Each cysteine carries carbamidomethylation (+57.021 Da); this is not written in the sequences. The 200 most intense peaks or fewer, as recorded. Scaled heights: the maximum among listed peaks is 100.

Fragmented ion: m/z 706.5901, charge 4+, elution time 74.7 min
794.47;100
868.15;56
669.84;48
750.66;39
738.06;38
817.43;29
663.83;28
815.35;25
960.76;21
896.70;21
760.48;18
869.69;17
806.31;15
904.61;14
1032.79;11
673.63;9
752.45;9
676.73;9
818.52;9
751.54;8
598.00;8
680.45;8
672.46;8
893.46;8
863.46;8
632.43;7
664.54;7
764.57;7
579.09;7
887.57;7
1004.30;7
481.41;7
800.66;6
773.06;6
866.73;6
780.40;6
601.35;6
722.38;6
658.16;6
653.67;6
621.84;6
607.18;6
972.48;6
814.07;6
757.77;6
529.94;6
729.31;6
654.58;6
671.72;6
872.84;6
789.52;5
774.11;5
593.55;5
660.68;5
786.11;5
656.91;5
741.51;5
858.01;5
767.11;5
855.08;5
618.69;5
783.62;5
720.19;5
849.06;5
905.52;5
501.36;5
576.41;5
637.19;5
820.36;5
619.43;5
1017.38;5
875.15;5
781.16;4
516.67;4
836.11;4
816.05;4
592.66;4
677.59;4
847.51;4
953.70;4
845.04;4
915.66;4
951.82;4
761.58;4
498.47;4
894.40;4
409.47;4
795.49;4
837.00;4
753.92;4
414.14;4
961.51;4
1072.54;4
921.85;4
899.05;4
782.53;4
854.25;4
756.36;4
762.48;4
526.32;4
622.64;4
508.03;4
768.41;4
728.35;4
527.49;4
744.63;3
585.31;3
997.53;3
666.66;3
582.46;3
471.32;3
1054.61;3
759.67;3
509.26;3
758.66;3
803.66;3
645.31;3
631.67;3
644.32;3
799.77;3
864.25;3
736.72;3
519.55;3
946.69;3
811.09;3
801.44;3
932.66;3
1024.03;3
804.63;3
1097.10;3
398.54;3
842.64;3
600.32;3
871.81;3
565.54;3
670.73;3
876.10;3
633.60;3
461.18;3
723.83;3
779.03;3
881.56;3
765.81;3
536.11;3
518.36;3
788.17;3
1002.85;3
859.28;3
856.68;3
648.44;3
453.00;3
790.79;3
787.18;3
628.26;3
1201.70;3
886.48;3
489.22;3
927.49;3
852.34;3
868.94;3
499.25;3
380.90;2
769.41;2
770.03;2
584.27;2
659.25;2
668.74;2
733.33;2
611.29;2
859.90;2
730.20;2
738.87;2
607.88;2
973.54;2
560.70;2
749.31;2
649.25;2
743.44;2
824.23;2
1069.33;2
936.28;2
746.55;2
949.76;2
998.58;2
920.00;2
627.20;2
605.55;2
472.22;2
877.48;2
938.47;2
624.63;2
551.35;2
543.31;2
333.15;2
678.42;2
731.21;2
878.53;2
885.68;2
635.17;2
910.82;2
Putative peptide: S(fo)GAFGHLFRPDNFIFGQSGAGNNWAK, probability 0.35; (fo)-SGAFGHLFRPDNFIFGQSGAGNNWAK, probability 0.30; another sequence or form, probability 0.35
Too few site-determining ions to place the modification firmly.
Measured neutral mass: 2822.331 Da
Peak labels, assuming the first: 760.48: y7 | 817.43: y8 | 904.61: y9 | 806.31: y15++ | 738.06: b13++ | 794.47: b14++ | 868.15: b15++ | 896.70: b16++ | 960.76: b17++ | 669.84: b18+++ | 869.69: b24+++ | 672.46: y6-NH3 | 680.45: b7-H2O | 1032.79: b19++ or y10 | 761.58: y7 M+1 | 818.52: y8 M+1 | 905.52: y9 M+1

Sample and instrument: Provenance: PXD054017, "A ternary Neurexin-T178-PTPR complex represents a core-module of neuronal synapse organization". Species in the dataset: Mus musculus and Rattus norvegicus. Conditions of this sample: material: brain membrane fraction; treatment: affinity purification with anti-GBRG2; method: Orbitrap Elite, CID top10. Proteins were proteolysed with trypsin. Fragment masses are of low resolution, good to about 0.5 m/z.